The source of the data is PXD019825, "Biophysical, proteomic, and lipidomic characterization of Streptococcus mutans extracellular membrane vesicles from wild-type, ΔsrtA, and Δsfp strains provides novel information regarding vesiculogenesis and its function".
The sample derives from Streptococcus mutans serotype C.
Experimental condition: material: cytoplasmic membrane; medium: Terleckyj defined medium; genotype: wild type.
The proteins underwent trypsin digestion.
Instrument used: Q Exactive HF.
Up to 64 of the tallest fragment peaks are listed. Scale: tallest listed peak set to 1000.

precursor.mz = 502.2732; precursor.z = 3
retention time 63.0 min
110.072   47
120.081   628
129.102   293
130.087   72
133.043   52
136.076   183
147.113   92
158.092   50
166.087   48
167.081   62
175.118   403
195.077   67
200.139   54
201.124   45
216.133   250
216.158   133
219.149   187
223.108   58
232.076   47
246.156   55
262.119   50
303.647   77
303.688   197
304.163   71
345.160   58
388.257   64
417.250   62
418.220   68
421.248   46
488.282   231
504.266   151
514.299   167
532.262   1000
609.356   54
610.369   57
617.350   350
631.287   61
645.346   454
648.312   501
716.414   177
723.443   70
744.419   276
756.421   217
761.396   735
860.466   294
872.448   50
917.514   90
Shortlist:
  RFNNIVIC[Carbamidomethyl]AIER: 99%
PTMs: carbamidomethylation on C8 | Chemical formula: C65H109N21O18S | Error: -0.2 ppm | Intensity explained: 68% | Backbone bonds with an ion: 9 of 11 | Species: Streptococcus mutans | Measured neutral mass: 1503.798 Da
Identified fragments:
* 175.118 = y1
* 304.163 = y2
* 417.250 = y3
* 488.282 = y4
* 648.312 = y5
* 761.396 = y6
* 860.466 = y7
* 418.220 = b3
* 532.262 = b4
* 645.346 = b5
* 744.419 = b6
* 158.092 = y1-NH3
* 631.287 = y5-NH3
* 504.266 = a4
* 617.350 = a5
* 716.414 = a6
* 232.076 = int C[Carbamidomethyl]A
* 262.119 = int FN
* 345.160 = int IC[Carbamidomethyl]A
* 120.081 = immonium F
* 133.043 = immonium C(cam)